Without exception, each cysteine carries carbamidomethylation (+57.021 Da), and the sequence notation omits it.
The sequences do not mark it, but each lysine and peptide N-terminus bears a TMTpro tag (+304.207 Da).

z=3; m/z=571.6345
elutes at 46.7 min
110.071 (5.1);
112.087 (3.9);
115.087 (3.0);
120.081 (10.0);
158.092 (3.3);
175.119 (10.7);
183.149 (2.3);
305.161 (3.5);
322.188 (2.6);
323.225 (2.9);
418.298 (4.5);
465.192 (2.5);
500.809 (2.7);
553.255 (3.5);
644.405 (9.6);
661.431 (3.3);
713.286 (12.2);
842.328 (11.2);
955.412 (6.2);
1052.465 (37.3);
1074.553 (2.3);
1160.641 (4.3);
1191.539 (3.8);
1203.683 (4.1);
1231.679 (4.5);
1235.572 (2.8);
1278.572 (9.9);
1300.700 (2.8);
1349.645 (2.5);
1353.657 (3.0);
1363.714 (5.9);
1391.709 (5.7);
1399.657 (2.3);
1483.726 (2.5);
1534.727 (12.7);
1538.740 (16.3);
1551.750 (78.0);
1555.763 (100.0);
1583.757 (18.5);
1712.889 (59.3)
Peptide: LSRPLECACFR
Est. probability: 0.99
Next best: none close
Elemental formula: C67[13C]7H122N20[15N]2O20S2
Calculated mass: 1711.8823 Da
Bond coverage: 9 of 10
From protein: Ras-related GTP-binding protein A (Rraga, Q63486)
Precursor neutral mass: 1711.882 Da
Stretches of unproven order: S2-R3
Fragment assignments: 112.087 = R-NH3 immonium | 120.081 = F immonium | 158.092 = y1-NH3 | 175.119 = y1 | 305.161 = y2-NH3 | 322.188 = y2 | 418.298 = b1 | 465.192 = y3-NH3 | 500.809 = b6^2+ | 553.255 = y4 | 644.405 = b3-NH3 | 661.431 = b3 | 713.286 = y5 | 842.328 = y6 | 955.412 = y7 | 1052.465 = y8 | 1160.641 = b7 | 1191.539 = y9-NH3 | 1203.683 = a8 | 1231.679 = b8 | 1278.572 = y10-NH3 | 1363.714 = a9 | 1391.709 = b9 | 1712.889 = parent

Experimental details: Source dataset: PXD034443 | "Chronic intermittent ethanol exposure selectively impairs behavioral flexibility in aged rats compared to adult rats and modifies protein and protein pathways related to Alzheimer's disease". The sample under study is from Rattus norvegicus. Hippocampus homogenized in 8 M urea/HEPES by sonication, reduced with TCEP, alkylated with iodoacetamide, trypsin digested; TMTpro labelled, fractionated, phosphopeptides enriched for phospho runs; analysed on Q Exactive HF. Sample details: material: hippocampus; time: aged (70 weeks old at start); tmt mix: ethanol gavage and water gavage rats; fraction: 8. The proteins underwent trypsin digestion. MS used: Q Exactive HF.